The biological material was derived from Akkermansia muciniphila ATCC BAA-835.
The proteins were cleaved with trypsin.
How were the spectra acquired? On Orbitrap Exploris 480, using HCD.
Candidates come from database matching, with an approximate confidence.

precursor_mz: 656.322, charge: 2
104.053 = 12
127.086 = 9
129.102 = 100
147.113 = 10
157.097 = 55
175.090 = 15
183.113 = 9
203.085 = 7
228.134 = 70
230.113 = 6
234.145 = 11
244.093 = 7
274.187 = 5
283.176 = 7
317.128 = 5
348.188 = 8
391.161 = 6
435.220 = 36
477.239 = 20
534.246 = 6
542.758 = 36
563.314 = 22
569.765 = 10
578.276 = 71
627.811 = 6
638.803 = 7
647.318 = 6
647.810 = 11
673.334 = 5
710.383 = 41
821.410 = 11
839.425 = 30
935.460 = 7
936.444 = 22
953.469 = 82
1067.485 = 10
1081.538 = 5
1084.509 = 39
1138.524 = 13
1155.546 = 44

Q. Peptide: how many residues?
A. Peptide length = 12 residues.

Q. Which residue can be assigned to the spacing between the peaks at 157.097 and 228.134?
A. Gap: 71.037 | Match: alanine (A) | Residue mass: 71.037

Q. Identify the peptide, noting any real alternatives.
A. GVAMNEFKSNSK [0.99]

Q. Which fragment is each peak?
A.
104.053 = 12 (imm(M))
127.086 = 9 (n/a)
129.102 = 100 (a2)
147.113 = 10 (y1)
157.097 = 55 (b2)
175.090 = 15 (int AM-CO)
183.113 = 9 (n/a)
203.085 = 7 (int AM)
228.134 = 70 (b3)
230.113 = 6 (n/a)
234.145 = 11 (y2)
244.093 = 7 (int NE)
274.187 = 5 (n/a)
283.176 = 7 (n/a)
317.128 = 5 (int AMN)
348.188 = 8 (y3)
391.161 = 6 (int NEF)
435.220 = 36 (y4)
477.239 = 20 (y8++)
534.246 = 6 (y9-NH3++)
542.758 = 36 (y9++)
563.314 = 22 (y5)
569.765 = 10 (y10-NH3++)
578.276 = 71 (y10++)
627.811 = 6 (y11++)
638.803 = 7 (n/a)
647.318 = 6 (p-H2O++)
647.810 = 11 (p-NH3++)
673.334 = 5 (n/a)
710.383 = 41 (y6)
821.410 = 11 (y7-H2O)
839.425 = 30 (y7)
935.460 = 7 (y8-H2O)
936.444 = 22 (y8-NH3)
953.469 = 82 (y8)
1067.485 = 10 (y9-NH3)
1081.538 = 5 (n/a)
1084.509 = 39 (y9)
1138.524 = 13 (y10-NH3)
1155.546 = 44 (y10)

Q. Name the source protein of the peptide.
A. Prepilin-type N-terminal cleavage/methylation domain-containing protein (Amuc_0394, B2UNC1), residues 57 to 68.